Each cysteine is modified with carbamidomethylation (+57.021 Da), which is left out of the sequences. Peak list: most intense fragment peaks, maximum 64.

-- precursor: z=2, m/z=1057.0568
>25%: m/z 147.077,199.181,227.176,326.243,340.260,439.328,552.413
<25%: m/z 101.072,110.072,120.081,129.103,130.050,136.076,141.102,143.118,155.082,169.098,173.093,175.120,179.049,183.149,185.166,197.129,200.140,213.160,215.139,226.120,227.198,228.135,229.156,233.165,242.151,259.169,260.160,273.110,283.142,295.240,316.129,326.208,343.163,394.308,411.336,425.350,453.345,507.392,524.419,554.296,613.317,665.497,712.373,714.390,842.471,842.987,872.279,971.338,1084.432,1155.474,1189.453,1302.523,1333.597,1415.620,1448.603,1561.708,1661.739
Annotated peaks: 227.176 -> b2, 340.260 -> b3, 439.328 -> int(LLLV), 147.077 -> y1, 199.181 -> a2, 326.243 -> int(LLV), 552.413 -> b5, 453.345 -> b4, 260.160 -> y2, 120.081 -> immonium F, 130.050 -> y1-NH3, 213.160 -> int(LV), 1448.603 -> y13, 1561.708 -> y14, 185.166 -> int(LV-CO), 425.350 -> a4, 524.419 -> a5, 714.390 -> y6, 242.151 -> y2-H2O, 110.072 -> immonium H, 101.072 -> immonium Q, 665.497 -> b6, 1333.597 -> y12
First choice: ILLLVLDDMDNGSHVAFLQ (high, 99%)
Modifications: none | Monoisotopic mass: 2112.0925 Da | Precursor error: +3.1 ppm | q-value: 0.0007 | From protein: NB-ARC domain-containing protein (Mp_4g22030, A0AAF6BCH4) | Organism: Marchantia polymorpha | Neutral mass: 2112.099 Da | Termini: one end was not made by the enzyme

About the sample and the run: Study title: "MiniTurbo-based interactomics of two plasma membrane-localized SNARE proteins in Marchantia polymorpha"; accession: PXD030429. The sample was prepared from Marchantia polymorpha. Streptavidin or Myc-Trap pulldown, on-bead trypsin digestion, stage-tip desalting; nanoLC C18 (EASY-nLC) coupled to Q Exactive (Plus), DDA Top10/Top15 HCD. The protease here was trypsin. The spectra come from Q Exactive, and fragmentation was by HCD.